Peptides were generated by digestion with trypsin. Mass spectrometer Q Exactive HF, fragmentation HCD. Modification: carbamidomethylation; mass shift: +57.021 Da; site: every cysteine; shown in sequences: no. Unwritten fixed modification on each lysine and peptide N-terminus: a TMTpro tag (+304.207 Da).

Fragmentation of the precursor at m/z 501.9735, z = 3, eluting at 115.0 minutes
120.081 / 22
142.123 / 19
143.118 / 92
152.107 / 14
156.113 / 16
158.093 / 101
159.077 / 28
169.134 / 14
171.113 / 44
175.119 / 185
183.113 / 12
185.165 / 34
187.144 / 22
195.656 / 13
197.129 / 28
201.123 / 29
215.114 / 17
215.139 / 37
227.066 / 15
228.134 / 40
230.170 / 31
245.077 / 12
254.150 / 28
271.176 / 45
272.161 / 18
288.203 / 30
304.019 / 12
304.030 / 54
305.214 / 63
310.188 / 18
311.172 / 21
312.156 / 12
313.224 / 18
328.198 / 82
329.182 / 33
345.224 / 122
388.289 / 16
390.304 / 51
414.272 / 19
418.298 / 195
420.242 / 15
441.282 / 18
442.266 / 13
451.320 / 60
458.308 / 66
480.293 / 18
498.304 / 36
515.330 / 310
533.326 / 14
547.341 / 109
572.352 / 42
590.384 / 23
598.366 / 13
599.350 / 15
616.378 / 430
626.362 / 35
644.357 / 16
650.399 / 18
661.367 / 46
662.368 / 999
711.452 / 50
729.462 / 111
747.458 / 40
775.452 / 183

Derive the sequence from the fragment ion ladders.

Precursor: m/z 501.9735; charge: 3+; neutral mass: 1502.899 Da.

y ladder as read from the C-terminus, with water plus a proton (19.018) as the base:
y1 175.119: +156.101 = R
y2 288.203: +113.084 = L/I
y3 345.224: +57.021 = G
y4 458.308: +113.084 = L/I
y5 515.330: +57.022 = G
y6 616.378: +101.048 = T
y7 729.462: +113.084 = L/I
Gap from the last y ion to MH+: 774.44 = an unassigned stretch

b fragments, read from the N-terminus, starting with one proton (1.007):
b1 418.298: +417.291 = L/I with the terminal +304.21
b2 547.341: +129.043 = E
b3 662.368: +115.027 = D
b4 775.452: +113.084 = L/I

The peptide assignment is LEDILTGLGLR, for which the calculated mass is 1502.899 Da. Telling L from I takes more than these masses.

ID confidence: firm, 99%
Peak labels: b3 662.368, y6 616.378, y5 515.330, b1 418.298, y1 175.119, b4 775.452, y3 345.224, y7 729.462, b2 547.341, y1-NH3 158.093, GL-CO internal 143.118, y3-NH3 328.198, y4 458.308, whole tag 305.214, a1 390.304, y7-H2O 711.452, y2-NH3 271.176, GL internal 171.113, a4 747.458, GLG internal 228.134, LT internal 215.139, y5-NH3 498.304, TGLG internal 329.182, y2 288.203, LTG-H2O internal 254.150, TG internal 159.077, LT-H2O internal 197.129, LT-CO internal 187.144, y4-NH3 441.282, LTG internal 272.161, b3-H2O 644.357, ED-H2O internal 227.066, y6-NH3 599.350, y6-H2O 598.366, ED internal 245.077